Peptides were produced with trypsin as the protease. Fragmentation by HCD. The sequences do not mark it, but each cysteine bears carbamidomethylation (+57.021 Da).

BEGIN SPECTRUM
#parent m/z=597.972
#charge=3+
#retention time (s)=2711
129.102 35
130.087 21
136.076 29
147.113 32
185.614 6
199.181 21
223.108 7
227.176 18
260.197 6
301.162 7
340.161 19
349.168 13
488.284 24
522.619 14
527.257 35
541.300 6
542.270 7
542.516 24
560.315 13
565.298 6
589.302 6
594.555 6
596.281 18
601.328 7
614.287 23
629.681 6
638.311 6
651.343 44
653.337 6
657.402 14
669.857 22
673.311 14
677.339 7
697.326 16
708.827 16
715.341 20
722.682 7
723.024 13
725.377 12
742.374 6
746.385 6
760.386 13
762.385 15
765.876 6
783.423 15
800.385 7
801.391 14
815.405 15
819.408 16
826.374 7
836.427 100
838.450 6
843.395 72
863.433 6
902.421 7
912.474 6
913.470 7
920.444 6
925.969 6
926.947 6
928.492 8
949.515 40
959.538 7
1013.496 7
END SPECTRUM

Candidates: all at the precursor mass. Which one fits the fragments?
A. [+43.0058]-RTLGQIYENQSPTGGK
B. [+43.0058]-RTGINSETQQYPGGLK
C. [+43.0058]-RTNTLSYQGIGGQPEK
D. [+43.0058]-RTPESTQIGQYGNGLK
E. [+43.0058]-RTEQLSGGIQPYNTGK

Pick D, [+43.0058]-RTPESTQIGQYGNGLK. b and y ions matched in the spectrum: 3 for A, 6 for B, 5 for C, 13 for D and 4 for E.

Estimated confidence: confident, 99%
Peak annotations: [(129.10, "y1-H2O"), (130.09, "y1-NH3"), (136.08, "Y immonium"), (147.11, "y1"), (260.20, "y2"), (301.16, "b2"), (349.17, "b6-H2O(2+)"), (488.28, "y5"), (527.26, "b4"), (596.28, "b5-H2O"), (614.29, "b5"), (651.34, "y6"), (697.33, "b6-H2O"), (715.34, "b6"), (746.39, "y14(2+)"), (762.39, "y7-NH3"), (815.41, "a7"), (819.41, "y8-NH3"), (826.37, "b7-NH3"), (836.43, "y8"), (843.40, "b7"), (949.52, "y9"), (1013.50, "b9")]